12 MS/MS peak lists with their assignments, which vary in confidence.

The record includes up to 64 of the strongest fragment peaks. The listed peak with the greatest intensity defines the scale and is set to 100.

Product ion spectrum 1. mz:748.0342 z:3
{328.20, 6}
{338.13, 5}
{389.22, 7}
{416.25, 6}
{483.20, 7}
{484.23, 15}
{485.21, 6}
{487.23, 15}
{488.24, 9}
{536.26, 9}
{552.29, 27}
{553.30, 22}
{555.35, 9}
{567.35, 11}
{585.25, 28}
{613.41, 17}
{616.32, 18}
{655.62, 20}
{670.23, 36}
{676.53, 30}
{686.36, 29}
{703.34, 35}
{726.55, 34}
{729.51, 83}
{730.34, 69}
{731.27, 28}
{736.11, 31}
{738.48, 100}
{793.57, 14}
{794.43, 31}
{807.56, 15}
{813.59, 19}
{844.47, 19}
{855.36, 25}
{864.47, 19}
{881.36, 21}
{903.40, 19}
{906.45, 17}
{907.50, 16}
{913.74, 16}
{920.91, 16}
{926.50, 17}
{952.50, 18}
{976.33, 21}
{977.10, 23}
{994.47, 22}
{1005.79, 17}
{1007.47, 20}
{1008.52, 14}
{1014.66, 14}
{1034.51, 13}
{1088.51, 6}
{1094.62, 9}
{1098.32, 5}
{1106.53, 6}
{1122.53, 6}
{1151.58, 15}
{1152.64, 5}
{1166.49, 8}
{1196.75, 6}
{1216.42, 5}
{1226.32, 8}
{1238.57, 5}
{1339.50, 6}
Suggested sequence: C[+57.0215]RGQ[-17.0265]QEIQDQLSLSEALQR
Confidence: 45%
Could also be: C[+57.0215]RGQQ[-17.0265]EIQDQLSLSEALQR (20%)
Assigned peaks, taking the likeliest candidate: 670.23: b11²⁺; 703.34: y6; 686.36: y6-NH3; 585.25: a5; 855.36: b7; 903.40: y8; 616.32: y5; 487.23: y4; 1034.51: b18²⁺; 1226.32: b10; 1339.50: b11; 416.25: y3; 1098.32: b9

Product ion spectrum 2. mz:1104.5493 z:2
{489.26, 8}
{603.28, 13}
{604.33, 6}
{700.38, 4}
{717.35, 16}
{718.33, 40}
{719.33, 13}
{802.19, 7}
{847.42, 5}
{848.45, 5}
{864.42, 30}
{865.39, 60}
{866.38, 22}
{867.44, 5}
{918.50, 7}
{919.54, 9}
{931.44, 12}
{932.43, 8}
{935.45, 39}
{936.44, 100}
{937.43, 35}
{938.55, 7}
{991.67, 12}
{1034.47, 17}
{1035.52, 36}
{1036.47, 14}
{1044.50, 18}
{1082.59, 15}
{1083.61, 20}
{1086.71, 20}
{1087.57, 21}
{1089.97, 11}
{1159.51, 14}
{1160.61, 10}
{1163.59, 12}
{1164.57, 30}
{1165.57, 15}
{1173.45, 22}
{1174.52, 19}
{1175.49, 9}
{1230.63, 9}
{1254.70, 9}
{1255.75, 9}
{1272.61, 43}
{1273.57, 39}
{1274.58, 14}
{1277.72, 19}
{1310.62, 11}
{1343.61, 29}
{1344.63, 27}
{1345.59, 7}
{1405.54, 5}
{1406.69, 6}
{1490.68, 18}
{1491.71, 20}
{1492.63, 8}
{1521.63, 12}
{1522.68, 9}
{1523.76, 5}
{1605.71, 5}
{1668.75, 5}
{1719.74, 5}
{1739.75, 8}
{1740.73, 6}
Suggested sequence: LLLEAM[+15.9949]DELEVAFN[+0.9840]NTNVR
Confidence: 75%
Could also be: LLLEAM[+15.9949]DELEVAFNN[+0.9840]TNVR (20%)
Protein's organism: Homo sapiens
Assigned peaks, taking the likeliest candidate: 936.44: y8; 865.39: y7; 1272.61: b11; 718.33: y6; 1273.57: b11 M+1; 1035.52: y9; 937.43: y8 M+1; 1164.57: y10; 1343.61: b12; 1344.63: b12 M+1; 1173.45: b10; 866.38: y7 M+1; 1491.71: b13 M+1; 1277.72: y11; 1174.52: b10 M+1; 1490.68: b13; 1044.50: b9; 1165.57: y10 M+1; 1036.47: y9 M+1; 719.33: y6 M+1; 603.28: y5; 1521.63: y13; 991.67: y17²⁺; 931.44: b8; 1254.70: b11-H2O; 1255.75: b11-H2O M+1; 1522.68: y13 M+1; 489.26: y4; 1739.75: y15; 932.43: b8 M+1; 918.50: y8-H2O; 604.33: y5 M+1; 1406.69: y12; 1740.73: y15 M+1; 1668.75: y14; 848.45: y7-NH3; 847.42: y7-H2O; 1605.71: b14; 1719.74: b15; 700.38: y6-H2O

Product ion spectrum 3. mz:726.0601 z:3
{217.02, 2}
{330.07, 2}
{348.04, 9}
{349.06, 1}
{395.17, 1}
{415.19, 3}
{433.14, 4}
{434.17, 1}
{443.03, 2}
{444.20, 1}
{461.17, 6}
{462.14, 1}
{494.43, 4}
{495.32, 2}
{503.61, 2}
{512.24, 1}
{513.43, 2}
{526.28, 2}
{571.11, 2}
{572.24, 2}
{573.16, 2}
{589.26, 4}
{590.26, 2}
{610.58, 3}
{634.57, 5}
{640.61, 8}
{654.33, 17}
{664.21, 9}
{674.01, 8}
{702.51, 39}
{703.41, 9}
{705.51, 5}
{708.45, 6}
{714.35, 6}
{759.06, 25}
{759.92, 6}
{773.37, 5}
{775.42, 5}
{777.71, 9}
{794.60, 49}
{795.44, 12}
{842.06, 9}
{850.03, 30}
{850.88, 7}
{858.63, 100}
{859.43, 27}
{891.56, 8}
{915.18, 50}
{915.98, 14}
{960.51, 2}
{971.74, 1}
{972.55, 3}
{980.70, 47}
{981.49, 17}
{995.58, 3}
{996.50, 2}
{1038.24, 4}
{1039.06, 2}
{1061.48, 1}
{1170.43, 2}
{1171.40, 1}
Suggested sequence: TDMIQALGGVEGILEHTLFK[+4.0251]
Confidence: 99%
Could also be: nothing close
Calculated mass: 2175.1547 Da
Mass error: +1.7 ppm
Protein's organism: Homo sapiens
Assigned peaks: 858.63: y16²⁺; 915.18: y17²⁺; 794.60: y15²⁺; 980.70: y18²⁺; 702.51: y13²⁺; 759.06: y14²⁺; 654.33: y18³⁺; 348.04: b3; 891.56: y7; 674.01: y12²⁺; 461.17: b4; 773.37: b7; 1038.24: y19²⁺; 433.14: a4; 589.26: b5; 610.58: y17³⁺; 443.03: b4-H2O; 572.24: b5-NH3; 590.26: b5 M+1; 462.14: b4 M+1

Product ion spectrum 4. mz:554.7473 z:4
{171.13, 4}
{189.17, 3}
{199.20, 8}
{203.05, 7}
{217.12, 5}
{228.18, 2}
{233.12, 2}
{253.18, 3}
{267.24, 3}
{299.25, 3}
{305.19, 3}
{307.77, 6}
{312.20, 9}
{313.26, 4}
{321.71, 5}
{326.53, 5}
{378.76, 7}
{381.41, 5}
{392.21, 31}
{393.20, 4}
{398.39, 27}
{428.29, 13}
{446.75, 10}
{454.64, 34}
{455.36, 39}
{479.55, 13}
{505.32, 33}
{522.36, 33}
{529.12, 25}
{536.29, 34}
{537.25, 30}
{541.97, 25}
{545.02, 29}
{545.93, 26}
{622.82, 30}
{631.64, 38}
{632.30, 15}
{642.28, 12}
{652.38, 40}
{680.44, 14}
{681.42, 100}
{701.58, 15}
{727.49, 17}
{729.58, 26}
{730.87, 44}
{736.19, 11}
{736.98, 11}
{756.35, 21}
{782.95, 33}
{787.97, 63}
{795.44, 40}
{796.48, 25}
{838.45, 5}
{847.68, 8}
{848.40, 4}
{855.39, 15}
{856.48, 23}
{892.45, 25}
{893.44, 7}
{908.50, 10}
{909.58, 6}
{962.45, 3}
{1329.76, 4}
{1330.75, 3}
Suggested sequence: LGEDNINVVEGNEQFISASK and an iron(III) ion in place of three protons (+52.911 Da), position not fixed by the fragments
Confidence: 90%
Could also be: nothing close
Protein's organism: Bos taurus
Assigned peaks: 681.42: y12²⁺; 787.97: y14²⁺; 730.87: y13²⁺; 652.38: y6; 455.36: y8²⁺; 631.64: y11²⁺; 782.95: b14²⁺; 505.32: y5; 392.21: y4; 622.82: y11-H2O²⁺; 892.45: y8-NH3 or y16-H2O²⁺; 529.12: b5; 856.48: b15²⁺; 756.35: b7; 855.39: b8; 428.29: b8²⁺; 642.28: b6; 378.76: b7²⁺; 217.12: y2-NH3; 838.45: b8-NH3; 321.71: b6²⁺; 171.13: b2; 393.20: y4 M+1; 305.19: y3; 253.18: y5²⁺

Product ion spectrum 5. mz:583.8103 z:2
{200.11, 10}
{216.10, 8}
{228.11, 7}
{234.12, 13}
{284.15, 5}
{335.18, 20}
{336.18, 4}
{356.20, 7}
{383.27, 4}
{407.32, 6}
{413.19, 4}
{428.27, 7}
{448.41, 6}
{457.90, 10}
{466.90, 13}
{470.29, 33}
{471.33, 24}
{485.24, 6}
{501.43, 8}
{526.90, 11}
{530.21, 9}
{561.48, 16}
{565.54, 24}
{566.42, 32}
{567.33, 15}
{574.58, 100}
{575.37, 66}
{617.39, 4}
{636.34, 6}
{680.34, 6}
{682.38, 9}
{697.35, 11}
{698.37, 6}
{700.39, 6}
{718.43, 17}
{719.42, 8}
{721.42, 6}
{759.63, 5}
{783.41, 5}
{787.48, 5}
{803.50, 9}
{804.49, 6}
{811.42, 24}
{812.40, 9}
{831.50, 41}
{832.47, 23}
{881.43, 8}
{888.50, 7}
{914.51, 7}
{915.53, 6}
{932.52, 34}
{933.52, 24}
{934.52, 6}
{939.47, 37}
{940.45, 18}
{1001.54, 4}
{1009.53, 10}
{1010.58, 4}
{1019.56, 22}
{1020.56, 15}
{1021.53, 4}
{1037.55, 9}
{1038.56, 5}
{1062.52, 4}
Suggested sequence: NLQEVLGEEK[+8.0142]
Confidence: 99%
Could also be: nothing close
Calculated mass: 1165.6070 Da
Mass error: -0.8 ppm
Protein's organism: Homo sapiens
Assigned peaks: 574.58: parent-H2O²⁺; 939.47: y8; 470.29: y4; 566.42: b5-H2O or y5-NH3; 811.42: y7; 940.45: y8 M+1; 697.35: b6; 526.90: y9²⁺; 200.11: a2; 682.38: y6; 812.40: y7 M+1; 356.20: b3; 228.11: b2; 485.24: b4; 680.34: b6-NH3; 698.37: b6 M+1; 284.15: y2; 413.19: y3

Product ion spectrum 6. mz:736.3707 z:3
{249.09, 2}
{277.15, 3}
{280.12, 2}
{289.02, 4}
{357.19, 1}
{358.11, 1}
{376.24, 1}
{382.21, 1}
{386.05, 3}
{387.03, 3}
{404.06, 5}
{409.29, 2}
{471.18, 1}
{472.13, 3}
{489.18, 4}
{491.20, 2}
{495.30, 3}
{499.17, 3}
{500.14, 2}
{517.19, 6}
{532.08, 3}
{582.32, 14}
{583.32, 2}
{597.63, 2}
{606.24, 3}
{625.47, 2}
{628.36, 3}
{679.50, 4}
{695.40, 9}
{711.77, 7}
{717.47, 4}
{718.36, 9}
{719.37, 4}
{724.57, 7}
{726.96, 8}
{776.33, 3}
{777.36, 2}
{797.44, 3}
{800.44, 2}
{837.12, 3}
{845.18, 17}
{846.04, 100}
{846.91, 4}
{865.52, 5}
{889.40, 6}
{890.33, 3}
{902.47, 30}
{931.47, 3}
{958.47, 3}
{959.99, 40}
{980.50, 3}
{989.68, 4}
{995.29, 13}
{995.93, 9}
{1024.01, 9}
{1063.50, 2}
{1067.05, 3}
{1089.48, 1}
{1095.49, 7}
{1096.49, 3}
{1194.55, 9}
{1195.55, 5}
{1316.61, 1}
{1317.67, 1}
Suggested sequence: C[+57.0215]GADIPSQEADK[+4.0251]MFFLIEK[+4.0251]
Confidence: 99%
Could also be: nothing close
Calculated mass: 2206.0890 Da
Mass error: +0.6 ppm
Protein's organism: Homo sapiens
Assigned peaks: 846.04: y14²⁺; 959.99: y16²⁺; 902.47: y15²⁺; 995.29: y17²⁺; 695.40: b13-H2O²⁺; 1024.01: y18²⁺; 517.19: b5; 404.06: b4; 289.02: b3; 797.44: y13²⁺; 386.05: b4-H2O; 931.47: y7; 958.47: b9; 499.17: b5-H2O; 800.44: y6

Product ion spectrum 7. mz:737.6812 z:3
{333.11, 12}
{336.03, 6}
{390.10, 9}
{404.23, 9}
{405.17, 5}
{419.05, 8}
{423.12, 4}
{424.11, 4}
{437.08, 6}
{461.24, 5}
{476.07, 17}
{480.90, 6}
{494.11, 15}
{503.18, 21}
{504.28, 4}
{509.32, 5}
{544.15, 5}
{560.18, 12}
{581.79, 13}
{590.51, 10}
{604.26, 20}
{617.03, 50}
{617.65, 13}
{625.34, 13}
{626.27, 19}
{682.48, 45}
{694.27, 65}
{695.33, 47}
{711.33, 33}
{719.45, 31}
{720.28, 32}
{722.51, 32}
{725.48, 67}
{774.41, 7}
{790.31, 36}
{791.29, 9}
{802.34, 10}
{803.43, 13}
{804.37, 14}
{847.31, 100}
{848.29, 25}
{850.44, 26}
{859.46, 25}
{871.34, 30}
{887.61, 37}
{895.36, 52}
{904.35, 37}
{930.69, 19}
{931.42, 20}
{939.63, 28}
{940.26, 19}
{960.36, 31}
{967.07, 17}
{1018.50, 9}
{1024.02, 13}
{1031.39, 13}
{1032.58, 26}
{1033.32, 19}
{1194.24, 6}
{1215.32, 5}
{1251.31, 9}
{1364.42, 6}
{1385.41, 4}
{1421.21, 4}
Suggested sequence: [+57.0215]-YDSAPATDGSGTALGWTVAWK
Confidence: 35%
Could also be: YD[+57.0215]SAPATDGSGTALGWTVAWK (30%); YDSAPATD[+57.0215]GSGTALGWTVAWK (5%)
Assigned peaks, taking the likeliest candidate: 847.31: y7; 895.36: y18²⁺ or b18-H2O²⁺; 682.48: b14²⁺; 904.35: b18²⁺; 790.31: y6; 711.33: b15²⁺; 960.36: y8; 850.44: y17-H2O²⁺; 859.46: y17²⁺; 848.29: y7 M+1; 503.18: y4; 604.26: y5; 626.27: b13²⁺; 940.26: b19²⁺; 1033.32: b20²⁺; 476.07: b4-H2O; 494.11: b4; 804.37: b16²⁺; 1024.02: b20-H2O²⁺; 581.79: b12-H2O²⁺; 1031.39: y9; 333.11: y2; 590.51: b12²⁺; 802.34: y16-NH3²⁺ or y16-H2O²⁺; 404.23: y3; 1251.31: b13; 791.29: y6 M+1; 1364.42: b14; 336.03: b2; 480.90: y8²⁺; 504.28: y4 M+1; 423.12: b3

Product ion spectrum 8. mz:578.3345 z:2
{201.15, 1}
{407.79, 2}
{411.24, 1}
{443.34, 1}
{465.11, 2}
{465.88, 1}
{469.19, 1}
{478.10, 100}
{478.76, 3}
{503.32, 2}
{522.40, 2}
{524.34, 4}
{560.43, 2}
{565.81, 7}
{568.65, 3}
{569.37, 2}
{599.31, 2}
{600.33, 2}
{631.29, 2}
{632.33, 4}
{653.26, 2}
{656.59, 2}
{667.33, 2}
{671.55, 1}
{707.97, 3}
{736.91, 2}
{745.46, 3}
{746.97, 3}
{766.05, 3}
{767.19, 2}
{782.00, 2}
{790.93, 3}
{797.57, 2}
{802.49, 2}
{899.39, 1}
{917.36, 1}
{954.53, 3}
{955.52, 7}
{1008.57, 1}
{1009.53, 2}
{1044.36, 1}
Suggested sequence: SLPLLENQ[+0.9840]IK
Confidence: 50%
Could also be: SLPLLEN[+0.9840]QIK (45%)
Protein's organism: Homo sapiens
Assigned peaks, taking the likeliest candidate: 478.10: y8²⁺; 955.52: y8; 632.33: y5; 524.34: b5; 745.46: y6; 569.37: parent-H2O²⁺; 1009.53: b9; 503.32: y4; 653.26: b6; 201.15: b2; 411.24: b4

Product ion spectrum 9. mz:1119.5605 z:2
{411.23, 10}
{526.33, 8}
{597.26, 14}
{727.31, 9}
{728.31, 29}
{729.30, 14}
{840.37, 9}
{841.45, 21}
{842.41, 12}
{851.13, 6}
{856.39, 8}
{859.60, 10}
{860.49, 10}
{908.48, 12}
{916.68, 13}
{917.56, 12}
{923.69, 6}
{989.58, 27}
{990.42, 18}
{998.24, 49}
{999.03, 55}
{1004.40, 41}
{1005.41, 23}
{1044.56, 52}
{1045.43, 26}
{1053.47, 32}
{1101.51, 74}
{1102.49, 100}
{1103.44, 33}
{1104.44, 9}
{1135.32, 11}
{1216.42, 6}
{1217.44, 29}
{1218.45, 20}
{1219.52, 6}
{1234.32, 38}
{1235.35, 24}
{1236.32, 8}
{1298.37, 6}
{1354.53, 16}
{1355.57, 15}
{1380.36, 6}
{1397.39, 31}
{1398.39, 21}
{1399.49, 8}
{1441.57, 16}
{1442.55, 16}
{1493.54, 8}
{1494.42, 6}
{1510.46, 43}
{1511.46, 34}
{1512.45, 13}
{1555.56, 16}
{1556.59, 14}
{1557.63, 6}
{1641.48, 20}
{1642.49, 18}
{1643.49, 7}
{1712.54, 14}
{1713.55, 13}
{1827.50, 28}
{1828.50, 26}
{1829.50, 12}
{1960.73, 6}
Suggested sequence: LEYNYNSHNVYIMADK[+4.0251]QK[+4.0251]
Confidence: 99%
Could also be: nothing close
Calculated mass: 2237.1027 Da
Mass error: +1.7 ppm
Protein's organism: Aequorea victoria
Assigned peaks: 1044.56: b17²⁺; 998.24: y16²⁺; 1510.46: b12; 1004.40: y8; 1234.32: b10; 1511.46: b12 M+1; 1103.44: y9; 1397.39: b11; 728.31: y6; 1217.44: y10; 1827.50: b15; 1828.50: b15 M+1; 1235.35: b10 M+1; 1005.41: y8 M+1; 841.45: y7; 1398.39: b11 M+1; 1641.48: b13; 1218.45: y10 M+1; 1642.49: b13 M+1; 1441.57: y12; 1354.53: y11; 1555.56: y13; 1442.55: y12 M+1; 1355.57: y11 M+1; 1556.59: y13 M+1; 1712.54: b14; 729.30: y6 M+1; 597.26: y5; 1713.55: b14 M+1; 916.68: y15²⁺; 842.41: y7 M+1; 1135.32: b9; 411.23: y3; 1104.44: y9 M+1; 1493.54: b12-NH3; 526.33: y4; 1380.36: b11-NH3; 1494.42: b12-NH3 M+1; 1216.42: b10-H2O

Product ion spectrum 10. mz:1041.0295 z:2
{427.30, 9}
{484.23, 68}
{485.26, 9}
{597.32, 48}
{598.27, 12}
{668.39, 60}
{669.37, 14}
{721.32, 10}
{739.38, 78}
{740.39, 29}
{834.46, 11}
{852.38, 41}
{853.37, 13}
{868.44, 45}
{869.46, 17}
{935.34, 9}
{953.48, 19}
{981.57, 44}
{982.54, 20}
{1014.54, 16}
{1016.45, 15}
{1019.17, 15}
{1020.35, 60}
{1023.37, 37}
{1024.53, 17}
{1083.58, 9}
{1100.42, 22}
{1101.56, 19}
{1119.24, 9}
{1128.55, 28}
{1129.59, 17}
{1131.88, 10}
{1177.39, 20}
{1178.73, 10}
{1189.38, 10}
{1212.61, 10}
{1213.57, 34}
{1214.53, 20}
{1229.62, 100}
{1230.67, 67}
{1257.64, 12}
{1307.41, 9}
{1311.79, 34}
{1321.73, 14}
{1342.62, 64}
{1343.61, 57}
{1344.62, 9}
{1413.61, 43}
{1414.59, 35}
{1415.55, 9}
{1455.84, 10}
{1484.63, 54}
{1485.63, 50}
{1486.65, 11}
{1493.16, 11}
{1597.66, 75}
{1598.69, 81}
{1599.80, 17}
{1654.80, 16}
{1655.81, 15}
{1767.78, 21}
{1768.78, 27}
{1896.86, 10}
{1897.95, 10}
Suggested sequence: GYFEELITM[+15.9949]LEAALGLER[+10.0083]
Confidence: 99%
Could also be: nothing close
Calculated mass: 2080.0426 Da
Mass error: +0.9 ppm
Protein's organism: Homo sapiens
Assigned peaks: 1229.62: y11; 1598.69: b14 M+1; 739.38: y7; 1597.66: b14; 484.23: y4; 1230.67: y11 M+1; 1342.62: y12 or b11; 668.39: y6; 1484.63: b13; 1485.63: b13 M+1; 597.32: y5; 868.44: y8; 981.57: y9; 1413.61: b12; 852.38: b7; 1414.59: b12 M+1; 1213.57: b10; 740.39: y7 M+1; 1128.55: y10; 1768.78: b16 M+1; 1100.42: b9; 1767.78: b16; 1214.53: b10 M+1; 982.54: y9 M+1; 953.48: b8; 1101.56: b9 M+1; 1129.59: y10 M+1; 869.46: y8 M+1; 1654.80: b15; 1655.81: b15 M+1; 669.37: y6 M+1; 853.37: b7 M+1; 598.27: y5 M+1; 834.46: b7-H2O; 1896.86: b17; 1897.95: b17 M+1; 721.32: b6-H2O; 1212.61: y11-NH3; 1455.84: y13; 427.30: y3; 485.26: y4 M+1; 935.34: b8-H2O

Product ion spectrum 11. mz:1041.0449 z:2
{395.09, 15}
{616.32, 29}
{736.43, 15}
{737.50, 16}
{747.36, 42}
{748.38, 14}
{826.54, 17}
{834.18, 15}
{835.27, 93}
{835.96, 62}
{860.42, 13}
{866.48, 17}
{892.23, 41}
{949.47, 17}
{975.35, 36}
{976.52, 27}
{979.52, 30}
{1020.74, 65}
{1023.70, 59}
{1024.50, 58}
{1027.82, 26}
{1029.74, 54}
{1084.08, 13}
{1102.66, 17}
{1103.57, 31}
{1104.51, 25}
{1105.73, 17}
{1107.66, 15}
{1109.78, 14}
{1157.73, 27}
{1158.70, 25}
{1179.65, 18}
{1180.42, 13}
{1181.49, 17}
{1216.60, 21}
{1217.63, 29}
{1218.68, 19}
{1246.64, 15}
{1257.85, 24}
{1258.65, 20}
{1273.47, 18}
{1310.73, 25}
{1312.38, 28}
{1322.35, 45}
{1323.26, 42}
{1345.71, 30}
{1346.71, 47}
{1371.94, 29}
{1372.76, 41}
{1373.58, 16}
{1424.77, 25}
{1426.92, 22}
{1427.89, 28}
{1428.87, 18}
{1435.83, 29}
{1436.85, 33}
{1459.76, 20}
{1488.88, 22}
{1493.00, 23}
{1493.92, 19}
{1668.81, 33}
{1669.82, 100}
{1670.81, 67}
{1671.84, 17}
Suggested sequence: DPSLPLLELQDIMTSVSGR[+10.0083]
Confidence: 90%
Could also be: nothing close
Calculated mass: 2080.0750 Da
Mass error: +0.1 ppm
Protein's organism: Homo sapiens
Assigned peaks: 835.27: y15²⁺; 747.36: y7; 975.35: y9; 1668.81: y15; 1103.57: y10; 1345.71: y12; 616.32: y6; 976.52: y9 M+1; 1104.51: y10 M+1; 1216.60: y11; 736.43: b7; 748.38: y7 M+1; 860.42: y8

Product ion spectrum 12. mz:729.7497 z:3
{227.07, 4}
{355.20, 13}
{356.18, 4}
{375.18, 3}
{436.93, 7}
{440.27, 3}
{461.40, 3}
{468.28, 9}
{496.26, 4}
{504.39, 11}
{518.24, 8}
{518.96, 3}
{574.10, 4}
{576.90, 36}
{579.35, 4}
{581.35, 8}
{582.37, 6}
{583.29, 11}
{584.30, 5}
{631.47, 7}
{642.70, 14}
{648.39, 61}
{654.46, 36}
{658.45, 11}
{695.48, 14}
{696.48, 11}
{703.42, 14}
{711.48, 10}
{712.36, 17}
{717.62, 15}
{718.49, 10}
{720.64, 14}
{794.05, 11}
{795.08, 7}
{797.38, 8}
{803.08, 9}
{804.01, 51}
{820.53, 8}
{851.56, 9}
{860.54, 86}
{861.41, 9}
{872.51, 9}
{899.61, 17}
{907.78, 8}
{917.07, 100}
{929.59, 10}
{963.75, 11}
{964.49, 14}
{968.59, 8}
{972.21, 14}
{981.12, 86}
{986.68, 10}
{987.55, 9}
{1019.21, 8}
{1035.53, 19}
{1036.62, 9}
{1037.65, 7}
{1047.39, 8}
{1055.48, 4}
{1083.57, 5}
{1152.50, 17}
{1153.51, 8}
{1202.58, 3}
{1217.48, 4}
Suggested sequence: LLQIIER[+6.0201]YPEETLSLMTK[+4.0251]
Confidence: 99%
Could also be: nothing close
Calculated mass: 2186.2266 Da
Mass error: +0.3 ppm
Protein's organism: Homo sapiens
Assigned peaks: 917.07: y15²⁺; 981.12: y16²⁺; 860.54: y14²⁺; 804.01: y13²⁺; 576.90: y10²⁺; 654.46: y16³⁺; 1035.53: b8; 1152.50: y10; 972.21: y16-H2O²⁺; 355.20: b3; 583.29: y5; 658.45: y11²⁺; 794.05: b13-H2O²⁺; 468.28: b4; 872.51: b7; 1036.62: b8 M+1; 803.08: b13²⁺; 851.56: y14-H2O²⁺; 1153.51: y10 M+1; 518.24: b8²⁺; 968.59: b16²⁺; 581.35: b5; 1019.21: b17²⁺; 797.38: y7; 436.93: b7²⁺; 631.47: b10²⁺; 584.30: y5 M+1; 574.10: y14³⁺; 1055.48: y9; 227.07: b2; 496.26: y4; 356.18: b3 M+1; 440.27: a4

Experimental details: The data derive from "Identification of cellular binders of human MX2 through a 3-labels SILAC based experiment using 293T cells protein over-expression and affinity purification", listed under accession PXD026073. The sample was sourced from Homo sapiens. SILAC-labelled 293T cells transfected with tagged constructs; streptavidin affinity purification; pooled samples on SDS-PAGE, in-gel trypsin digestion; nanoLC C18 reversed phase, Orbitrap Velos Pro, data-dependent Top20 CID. The protein sample was treated with trypsin for digestion. Measurements were performed with LTQ Orbitrap Velos as the instrument. Fragments were measured at unit resolution, so match them within 0.5 m/z.